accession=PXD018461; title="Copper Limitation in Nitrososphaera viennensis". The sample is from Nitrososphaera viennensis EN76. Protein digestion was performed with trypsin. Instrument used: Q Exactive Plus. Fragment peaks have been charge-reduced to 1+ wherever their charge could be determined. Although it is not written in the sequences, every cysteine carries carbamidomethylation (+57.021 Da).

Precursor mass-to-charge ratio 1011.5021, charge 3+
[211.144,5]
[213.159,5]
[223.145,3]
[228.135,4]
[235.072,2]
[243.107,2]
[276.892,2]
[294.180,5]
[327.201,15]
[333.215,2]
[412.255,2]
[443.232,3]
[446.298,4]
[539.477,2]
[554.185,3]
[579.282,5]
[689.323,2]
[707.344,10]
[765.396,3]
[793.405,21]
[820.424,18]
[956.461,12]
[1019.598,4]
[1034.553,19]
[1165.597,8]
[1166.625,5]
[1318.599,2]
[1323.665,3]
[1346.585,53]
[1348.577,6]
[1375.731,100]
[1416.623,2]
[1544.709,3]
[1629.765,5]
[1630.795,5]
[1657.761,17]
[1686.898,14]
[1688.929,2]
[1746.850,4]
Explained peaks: {"y(3)": 333.215, "y(5)": 579.282, "y(6)": 707.344, "y(7)": 820.424, "y(9)": 1034.553, "y(10)": 1165.597, "y(12)": 1375.731, "y(15)": 1686.898, "b(7)": 793.405, "b(8)": 956.461, "b(11)": 1346.585, "b(13)": 1544.709, "b(14)": 1657.761, "y(6)-H2O": 689.323, "a(11)": 1318.599, "a(14)": 1629.765, "int LP": 211.144, "int PLMT": 443.232}
Ranked matches: {"YGYRGPVYCTEPTLPLMTLLQMDSVK": 0.90}
Modifications: only the fixed ones
Formula: C136H214N32O40S3
Monoisotopic mass: 3031.4857 Da
Intensity explained: 79%
Cleavages seen: 11 of 25
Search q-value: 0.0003
Protein match: Transcription termination factor FttA (fttA, A0A060HNU8)
Position in protein: 325-350
Order not fixed by the main ion series: Y1-V7, C9-E11, P12-T13, P15-L16, T18-L19, M22-D23, S24-K26